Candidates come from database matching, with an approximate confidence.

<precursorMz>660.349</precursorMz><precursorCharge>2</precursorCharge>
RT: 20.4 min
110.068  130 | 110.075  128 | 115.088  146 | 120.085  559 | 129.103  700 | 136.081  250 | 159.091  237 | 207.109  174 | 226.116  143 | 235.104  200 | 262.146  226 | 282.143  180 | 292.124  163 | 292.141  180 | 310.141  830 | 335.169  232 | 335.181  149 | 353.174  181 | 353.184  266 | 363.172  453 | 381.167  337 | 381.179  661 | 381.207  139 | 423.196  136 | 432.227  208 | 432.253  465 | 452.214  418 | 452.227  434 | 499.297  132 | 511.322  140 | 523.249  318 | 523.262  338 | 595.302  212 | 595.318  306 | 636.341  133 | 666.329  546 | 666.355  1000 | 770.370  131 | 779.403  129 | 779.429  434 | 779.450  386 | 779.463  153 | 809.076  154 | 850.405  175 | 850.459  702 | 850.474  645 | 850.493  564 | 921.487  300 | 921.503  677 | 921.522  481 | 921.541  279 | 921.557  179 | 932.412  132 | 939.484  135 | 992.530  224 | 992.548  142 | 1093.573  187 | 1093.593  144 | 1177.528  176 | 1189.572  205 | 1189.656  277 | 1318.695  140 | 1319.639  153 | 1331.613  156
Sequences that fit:
#1 EPTAAAIAYGLDK (leaning)
#2 EPTAAALAYGLDK (doubtful)
The I/L forms fit the peaks equally well.
Marked peaks for the first candidate:
y6 666.355
b3-H2O 310.141
y1-H2O 129.103
y9 921.503
b4-H2O 381.179
y8 850.474
y4 432.253
y7 779.429
b5-H2O 452.214
b6-H2O 523.249
y2 262.146
y5 595.302
y11 1093.593
y10 992.548
y7-H2O(2+) 381.207
b7-H2O 636.341

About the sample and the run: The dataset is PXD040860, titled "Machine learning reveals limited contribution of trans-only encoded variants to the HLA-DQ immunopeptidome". The sample was prepared from Homo sapiens. No digest: the peptides were measured without adding a protease. Note that the instrument was TripleTOF 5600.